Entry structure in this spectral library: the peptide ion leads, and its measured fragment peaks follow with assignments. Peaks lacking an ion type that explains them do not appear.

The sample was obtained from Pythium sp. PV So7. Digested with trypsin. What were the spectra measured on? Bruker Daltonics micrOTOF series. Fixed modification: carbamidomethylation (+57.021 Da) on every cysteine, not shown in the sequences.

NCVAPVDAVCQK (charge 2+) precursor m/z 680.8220
357.122 [26] b3-NH3,
374.149 [312] b3,
383.191 [19] int. APVD,
428.161 [28] b4-NH3,
435.202 [97] y3,
445.182 [145] b4,
482.262 [14] int. PVDAV,
534.269 [32] y4,
605.307 [58] y5,
720.332 [61] y6,
819.398 [27] y7,
916.452 [999] y8,
987.488 [598] y9,
1086.556 [264] y10
Confidence: 0.99

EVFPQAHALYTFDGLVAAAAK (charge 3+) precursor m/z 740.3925
360.221 [56] y4,
431.261 [118] y5,
530.328 [185] y6,
700.429 [328] y8,
734.375 [75] parent-H2O³⁺,
815.465 [457] y9,
862.432 [96] b8-H2O,
962.527 [450] y10,
975.499 [148] b9-H2O,
993.516 [117] b9,
1063.582 [301] y11,
1138.576 [68] b10-H2O,
1156.588 [250] b10,
1239.607 [279] b11-H2O,
1257.621 [233] b11,
1825.931 [127] y18-H2O,
1843.981 [999] y18,
1991.049 [800] y19
Confidence: 0.99

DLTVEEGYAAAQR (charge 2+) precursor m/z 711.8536
312.154 [175] b3-H2O,
330.168 [240] b3,
374.209 [173] y3,
411.228 [339] b4-H2O,
429.238 [59] b4,
445.250 [76] y4,
497.738 [51] y9²⁺,
516.287 [256] y5,
558.287 [123] b5,
589.270 [51] y11-NH3²⁺,
669.303 [117] b6-H2O,
679.342 [220] y6,
736.370 [519] y7,
865.422 [523] y8,
994.456 [999] y9,
1093.514 [330] y10
Confidence: 0.99

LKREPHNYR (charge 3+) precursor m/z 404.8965
338.181 [191] y2,
343.677 [511] y5²⁺,
372.708 [142] b6-NH3²⁺,
435.192 [131] y3-NH3,
452.219 [873] y3,
477.728 [133] y7-NH3²⁺,
520.263 [118] int. REPH,
527.331 [463] b4,
541.776 [279] y8-NH3²⁺,
589.280 [258] y4,
686.347 [123] y5,
761.440 [309] b6,
971.486 [272] y7,
1099.589 [999] y8
Confidence: 0.99

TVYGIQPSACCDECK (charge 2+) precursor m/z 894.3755
334.175 [23] int. YGI,
364.184 [29] b3,
403.193 [29] b4-H2O,
421.211 [169] b4,
506.297 [127] a5,
516.277 [98] b5-H2O,
534.289 [167] b5,
618.714 [22] y10-H2O²⁺,
627.725 [32] y10²⁺,
644.339 [133] b6-H2O,
662.349 [196] b6,
711.251 [38] y5,
785.811 [27] y13-NH3²⁺,
871.277 [51] y6,
942.315 [17] y7,
1029.361 [30] y8,
1126.391 [999] y9,
1237.432 [144] y10-NH3,
1254.460 [250] y10,
1367.557 [17] y11,
1424.564 [107] y12,
1587.627 [379] y13,
1787.742 [257] parent
Confidence: 0.99